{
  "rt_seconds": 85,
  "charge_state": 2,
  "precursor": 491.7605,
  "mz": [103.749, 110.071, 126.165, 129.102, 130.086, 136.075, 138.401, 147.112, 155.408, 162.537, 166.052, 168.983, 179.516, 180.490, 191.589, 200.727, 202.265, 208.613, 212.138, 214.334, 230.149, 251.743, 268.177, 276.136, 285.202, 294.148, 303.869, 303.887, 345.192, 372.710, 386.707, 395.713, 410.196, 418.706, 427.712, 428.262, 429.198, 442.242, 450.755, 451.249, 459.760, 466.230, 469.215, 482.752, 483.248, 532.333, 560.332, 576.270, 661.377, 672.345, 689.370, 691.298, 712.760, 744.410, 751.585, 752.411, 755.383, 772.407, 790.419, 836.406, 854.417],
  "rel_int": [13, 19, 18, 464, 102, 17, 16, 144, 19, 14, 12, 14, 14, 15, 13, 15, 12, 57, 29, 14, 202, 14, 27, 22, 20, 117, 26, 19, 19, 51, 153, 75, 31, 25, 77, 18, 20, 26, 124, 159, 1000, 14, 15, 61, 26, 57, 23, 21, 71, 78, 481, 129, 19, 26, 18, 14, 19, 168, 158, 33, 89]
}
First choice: KRQFEM[Oxidation]K
Certainty: secure
Other candidates: nothing close
PTMs: oxidation on M6
Monoisotopic mass: 981.5066 Da
Source protein: Protein phosphatase inhibitor 2 (PPP1R2, P41236)
Organism: Homo sapiens
Measured neutral mass: 981.506 Da
Residues the ladder does not order: Q3-F4
Fragment ions: 147.112 y1 | 294.148 y2 | 854.417 y6 | 427.712 y6²⁺ | 285.202 b2 | 560.332 b4 | 689.370 b5 | 345.192 b5²⁺ | 836.406 b6 | 418.706 b6²⁺ | 129.102 y1-H2O | 130.086 y1-NH3 | 230.149 y2-CH4SO | 276.136 y2-H2O | 790.419 y6-CH4SO | 395.713 y6-CH4SO²⁺ | 268.177 b2-NH3 | 672.345 b5-NH3 | 772.407 b6-CH4SO | 410.196 b6-NH3²⁺ | 532.333 a4 | 661.377 a5 | 459.760 precursor-CH4SO²⁺ | 482.752 precursor-H2O²⁺ | 483.248 precursor-NH3²⁺

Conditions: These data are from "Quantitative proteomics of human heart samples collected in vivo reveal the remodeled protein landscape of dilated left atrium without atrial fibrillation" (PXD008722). Sample source (organism): Homo sapiens. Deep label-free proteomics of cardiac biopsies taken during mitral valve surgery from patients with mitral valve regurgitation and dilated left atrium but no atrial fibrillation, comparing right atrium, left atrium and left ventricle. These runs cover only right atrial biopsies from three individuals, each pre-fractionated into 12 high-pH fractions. The protein sample was treated with trypsin for digestion. MS2 spectra: HCD, acquired on Q Exactive.